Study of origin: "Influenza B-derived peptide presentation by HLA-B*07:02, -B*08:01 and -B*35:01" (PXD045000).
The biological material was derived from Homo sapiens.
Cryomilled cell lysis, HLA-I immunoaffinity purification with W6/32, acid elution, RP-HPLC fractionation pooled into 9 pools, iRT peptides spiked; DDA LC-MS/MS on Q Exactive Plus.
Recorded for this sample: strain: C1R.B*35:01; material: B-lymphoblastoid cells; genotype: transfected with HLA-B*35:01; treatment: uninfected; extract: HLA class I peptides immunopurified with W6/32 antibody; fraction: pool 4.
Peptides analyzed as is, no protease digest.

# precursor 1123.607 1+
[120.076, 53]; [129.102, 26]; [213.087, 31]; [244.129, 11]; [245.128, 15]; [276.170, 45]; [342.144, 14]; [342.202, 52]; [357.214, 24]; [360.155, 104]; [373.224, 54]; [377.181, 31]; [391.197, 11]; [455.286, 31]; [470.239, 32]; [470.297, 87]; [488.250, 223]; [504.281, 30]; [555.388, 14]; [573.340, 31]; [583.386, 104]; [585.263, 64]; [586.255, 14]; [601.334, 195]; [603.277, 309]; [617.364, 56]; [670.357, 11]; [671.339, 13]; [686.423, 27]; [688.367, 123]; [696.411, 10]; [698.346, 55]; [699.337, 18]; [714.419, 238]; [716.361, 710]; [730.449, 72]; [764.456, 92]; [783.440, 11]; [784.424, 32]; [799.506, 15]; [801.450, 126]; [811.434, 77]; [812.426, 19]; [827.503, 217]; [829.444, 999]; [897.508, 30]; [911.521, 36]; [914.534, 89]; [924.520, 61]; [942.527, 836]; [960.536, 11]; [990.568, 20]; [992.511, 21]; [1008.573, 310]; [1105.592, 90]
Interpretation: DPFKDIILY
Conf.: very strong, 99%
Calculated monoisotopic mass: 1122.5961 Da | Matched intensity: 86% | Protein match: eIF5-mimic protein 2 (BZW1, Q7L1Q6) | Protein positions: 269-277 | Neutral mass: 1122.600 Da | Stretches of unproven order: none
Peak assignments:
[120.076, 53] unknown; [129.102, 26] unknown; [213.087, 31] b2; [244.129, 11] int(KD); [245.128, 15] int(PF); [276.170, 45] int(FK); [342.144, 14] unknown; [342.202, 52] int(DII); [357.214, 24] int(KDI); [360.155, 104] b3; [373.224, 54] int(PFK); [377.181, 31] unknown; [391.197, 11] int(FKD); [455.286, 31] int(DIIL); [470.239, 32] b4-H2O; [470.297, 87] int(KDII); [488.250, 223] b4; [504.281, 30] int(FKDI); [555.388, 14] unknown; [573.340, 31] unknown; [583.386, 104] unknown; [585.263, 64] b5-H2O; [586.255, 14] b5-NH3; [601.334, 195] int(PFKDI); [603.277, 309] b5; [617.364, 56] unknown; [670.357, 11] unknown; [671.339, 13] unknown; [686.423, 27] unknown; [688.367, 123] a6; [696.411, 10] unknown; [698.346, 55] b6-H2O; [699.337, 18] b6-NH3; [714.419, 238] int(PFKDII); [716.361, 710] b6; [730.449, 72] unknown; [764.456, 92] y6; [783.440, 11] unknown; [784.424, 32] unknown; [799.506, 15] unknown; [801.450, 126] a7; [811.434, 77] b7-H2O; [812.426, 19] unknown; [827.503, 217] unknown; [829.444, 999] b7; [897.508, 30] unknown; [911.521, 36] y7; [914.534, 89] a8; [924.520, 61] b8-H2O; [942.527, 836] b8; [960.536, 11] unknown; [990.568, 20] y8-H2O; [992.511, 21] unknown; [1008.573, 310] y8; [1105.592, 90] precursor-H2O